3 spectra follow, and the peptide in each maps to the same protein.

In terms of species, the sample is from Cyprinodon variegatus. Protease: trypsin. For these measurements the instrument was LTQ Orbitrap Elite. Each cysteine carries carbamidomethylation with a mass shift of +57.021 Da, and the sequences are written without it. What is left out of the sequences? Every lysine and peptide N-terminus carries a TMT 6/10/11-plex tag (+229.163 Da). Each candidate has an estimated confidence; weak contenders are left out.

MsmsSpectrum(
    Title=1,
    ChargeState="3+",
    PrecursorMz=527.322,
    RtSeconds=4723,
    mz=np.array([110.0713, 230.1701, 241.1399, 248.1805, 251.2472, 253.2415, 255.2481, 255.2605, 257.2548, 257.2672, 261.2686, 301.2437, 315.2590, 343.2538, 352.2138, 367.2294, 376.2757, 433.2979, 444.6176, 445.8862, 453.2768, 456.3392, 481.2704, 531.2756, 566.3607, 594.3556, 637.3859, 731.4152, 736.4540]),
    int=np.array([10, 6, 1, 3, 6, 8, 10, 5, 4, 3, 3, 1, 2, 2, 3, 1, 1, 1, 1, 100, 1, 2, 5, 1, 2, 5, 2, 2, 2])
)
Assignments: 376.28 (y1 +K), 433.30 (y2 +G), 637.39 (y4 +GF), 736.45 (y5 +V), 367.23 (b1 +H), 481.27 (b2 +N), 241.14 (b2++), 594.36 (b3 +L), 731.42 (b4 +H), 453.28 (a2), 566.36 (a3), 110.07 (immonium H), 230.17 (tag ion)
Candidate: HNLHLVGFGK
Confidence in the match: 99%
Next best: none close

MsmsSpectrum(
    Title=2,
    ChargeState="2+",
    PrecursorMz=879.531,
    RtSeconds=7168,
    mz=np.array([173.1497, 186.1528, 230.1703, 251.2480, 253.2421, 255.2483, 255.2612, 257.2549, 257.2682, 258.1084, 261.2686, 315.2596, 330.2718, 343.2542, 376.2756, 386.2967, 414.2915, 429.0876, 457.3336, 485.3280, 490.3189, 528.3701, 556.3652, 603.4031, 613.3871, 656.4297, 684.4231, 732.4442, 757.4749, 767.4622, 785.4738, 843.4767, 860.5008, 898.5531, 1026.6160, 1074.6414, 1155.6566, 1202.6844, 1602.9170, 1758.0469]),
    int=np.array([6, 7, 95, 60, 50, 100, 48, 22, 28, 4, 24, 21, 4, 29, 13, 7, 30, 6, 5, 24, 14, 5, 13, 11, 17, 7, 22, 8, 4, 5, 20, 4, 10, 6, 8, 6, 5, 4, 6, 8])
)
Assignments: 376.28 (y1 +K), 490.32 (y2 +N), 603.40 (y3 +L), 732.44 (y4 +E), 860.50 (y5 +Q), 1074.64 (y7 +TI), 1202.68 (y9 +GA), 343.25 (b1 +L), 414.29 (b2 +A), 485.33 (b3 +A), 556.37 (b4 +A), 613.39 (b5 +G), 684.42 (b6 +A), 785.47 (b7 +T), 898.55 (b8 +I), 1026.62 (b9 +Q), 1155.66 (b10 +E), 843.48 (y5-NH3), 767.46 (b7-H2O), 315.26 (a1), 386.30 (a2), 457.33 (a3), 528.37 (a4), 656.43 (a6), 757.47 (a7), 1758.05 (p), 230.17 (tag ion)
Candidate: LAAAGATIQELNK
Confidence in the match: 99%
Next best: none close

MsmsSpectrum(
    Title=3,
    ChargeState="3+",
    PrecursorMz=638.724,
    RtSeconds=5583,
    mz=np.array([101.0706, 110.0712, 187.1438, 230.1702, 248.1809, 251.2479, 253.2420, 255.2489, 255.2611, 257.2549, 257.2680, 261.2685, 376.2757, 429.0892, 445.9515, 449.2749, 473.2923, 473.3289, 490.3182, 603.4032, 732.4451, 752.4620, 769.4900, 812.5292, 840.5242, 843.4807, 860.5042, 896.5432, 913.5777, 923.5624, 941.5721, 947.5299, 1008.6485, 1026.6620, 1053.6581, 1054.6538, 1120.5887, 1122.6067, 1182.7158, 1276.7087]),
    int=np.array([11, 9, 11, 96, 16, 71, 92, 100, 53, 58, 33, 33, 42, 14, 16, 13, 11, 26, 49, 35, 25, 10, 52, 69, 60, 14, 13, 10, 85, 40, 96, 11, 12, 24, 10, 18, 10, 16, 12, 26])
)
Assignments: 376.28 (y1 +K), 490.32 (y2 +N), 603.40 (y3 +L), 732.45 (y4 +E), 860.50 (y5 +Q), 769.49 (b6), 840.52 (b7 +A), 941.57 (b8 +T), 1054.65 (b9 +I), 1182.72 (b10 +Q), 473.29 (y2-NH3), 843.48 (y5-NH3), 752.46 (b6-NH3), 923.56 (b8-H2O), 812.53 (a7), 913.58 (a8), 1026.66 (a9), 101.07 (immonium Q), 230.17 (tag ion)
Candidate: RLAAAGATIQELNK
Confidence in the match: 99%
Next best: none close

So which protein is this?
Glycerate kinase (A0A3Q2CIU7).

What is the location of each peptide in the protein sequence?
HNLHLVGFGK (72-81), RLAAAGATIQELNK (194-207), LAAAGATIQELNK (195-207).

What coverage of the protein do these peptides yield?
Sequence coverage is 5% (24 of 524 residues).